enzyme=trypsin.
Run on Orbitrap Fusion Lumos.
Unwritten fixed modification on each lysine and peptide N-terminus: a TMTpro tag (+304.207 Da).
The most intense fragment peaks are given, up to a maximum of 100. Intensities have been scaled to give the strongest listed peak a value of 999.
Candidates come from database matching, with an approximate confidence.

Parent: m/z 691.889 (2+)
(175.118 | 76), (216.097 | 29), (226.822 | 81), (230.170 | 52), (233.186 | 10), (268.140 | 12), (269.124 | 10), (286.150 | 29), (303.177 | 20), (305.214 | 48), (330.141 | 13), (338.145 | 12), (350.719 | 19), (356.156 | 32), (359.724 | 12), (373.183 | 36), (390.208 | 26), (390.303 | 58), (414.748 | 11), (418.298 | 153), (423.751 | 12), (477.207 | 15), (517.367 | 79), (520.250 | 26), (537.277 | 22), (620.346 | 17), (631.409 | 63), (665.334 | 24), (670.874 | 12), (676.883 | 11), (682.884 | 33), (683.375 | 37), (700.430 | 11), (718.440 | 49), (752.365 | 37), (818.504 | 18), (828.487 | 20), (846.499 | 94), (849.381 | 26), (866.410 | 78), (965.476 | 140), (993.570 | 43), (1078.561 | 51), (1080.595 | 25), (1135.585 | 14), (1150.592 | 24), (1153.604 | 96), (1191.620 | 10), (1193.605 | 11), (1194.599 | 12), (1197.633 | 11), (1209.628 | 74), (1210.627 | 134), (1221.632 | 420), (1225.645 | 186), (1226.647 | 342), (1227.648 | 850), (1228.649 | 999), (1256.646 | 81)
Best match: LVNSQFSQR
Confidence: 99%
Mods: only the fixed ones
Elemental formula: C54[13C]7H100N16[15N]2O18
Calculated mass: 1381.7639 Da
Backbone bonds with an ion: 8 of 8
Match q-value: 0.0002
Measured neutral mass: 1381.763 Da
Residues whose order the peaks leave open: none
Peak identities: 175.118 [y_1], 303.177 [y_2], 390.208 [y_3], 537.277 [y_4], 665.334 [y_5], 752.365 [y_6], 866.410 [y_7], 965.476 [y_8], 418.298 [b_1], 517.367 [b_2], 631.409 [b_3], 718.440 [b_4], 846.499 [b_5], 993.570 [b_6], 1080.595 [b_7], 286.150 [y_2-NH3], 373.183 [y_3-NH3], 520.250 [y_4-NH3], 849.381 [y_7-NH3], 700.430 [b_4-H2O], 828.487 [b_5-H2O], 1191.620 [b_8-NH3], 390.303 [a_1], 818.504 [a_5], 682.884 [parent-H2O^2], 683.375 [parent-NH3^2], 330.141 [NSQ internal], 477.207 [NSQF internal], 305.214 [cleaved tag]